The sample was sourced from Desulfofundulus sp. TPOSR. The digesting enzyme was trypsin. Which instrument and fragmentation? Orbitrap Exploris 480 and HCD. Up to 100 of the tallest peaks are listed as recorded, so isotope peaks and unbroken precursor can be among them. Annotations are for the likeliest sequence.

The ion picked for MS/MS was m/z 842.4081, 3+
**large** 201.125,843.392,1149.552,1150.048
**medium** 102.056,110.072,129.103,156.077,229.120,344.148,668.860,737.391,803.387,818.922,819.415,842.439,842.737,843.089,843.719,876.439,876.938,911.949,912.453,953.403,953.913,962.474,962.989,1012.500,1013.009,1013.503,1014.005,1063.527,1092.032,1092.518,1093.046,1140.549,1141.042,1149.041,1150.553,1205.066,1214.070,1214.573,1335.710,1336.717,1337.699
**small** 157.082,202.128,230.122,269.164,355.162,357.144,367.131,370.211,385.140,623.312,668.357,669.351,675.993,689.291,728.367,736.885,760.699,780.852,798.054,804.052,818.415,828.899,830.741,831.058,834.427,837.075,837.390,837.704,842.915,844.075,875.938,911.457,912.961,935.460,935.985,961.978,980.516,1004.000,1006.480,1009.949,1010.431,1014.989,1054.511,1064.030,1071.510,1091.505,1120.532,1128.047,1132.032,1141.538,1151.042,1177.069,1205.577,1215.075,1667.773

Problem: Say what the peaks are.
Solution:
* 201.125 = a2
* 156.077 = y1
* 229.120 = b2
* 1013.009 = y17^2 iso1
* 1336.717 = y11 iso1
* 1335.710 = y11
* 1013.503 = y17^2 iso2
* 110.072 = immonium H
* 1012.500 = y17^2
* 1141.042 = y20-NH3^2 iso1
* 1014.005 = y17^2 iso3
* 1140.549 = y20-NH3^2
* 102.056 = immonium E
* 1205.066 = y21-NH3^2
* 344.148 = b3
* 1149.041 = y20^2
* 1004.000 = y17-NH3^2
* 875.938 = y14^2
* 1141.538 = y20-NH3^2 iso2
* 1205.577 = y21-NH3^2 iso1
* 668.357 = y11^2
* 370.211 = y3
* 961.978 = y16^2
* 818.415 = y13^2
* 911.457 = y15^2
* 202.128 = a2 iso1
* 1054.511 = y18-NH3^2
* 1120.532 = b20-NH3^2
* 269.164 = y2
* 736.885 = y12^2
* 1177.069 = b21-NH3^2
* 728.367 = y12-NH3^2
* 230.122 = b2 iso1
* 157.082 = y1 iso1

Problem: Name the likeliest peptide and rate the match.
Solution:
1) VEDGTTTADYHPEEINRQVTIH (prob. 99%)

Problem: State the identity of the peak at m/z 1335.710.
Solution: Identity of m/z 1335.710: y11 - the last 11 residues (PEEINRQVTIH), charge 1+.

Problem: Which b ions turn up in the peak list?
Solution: b2 and b3.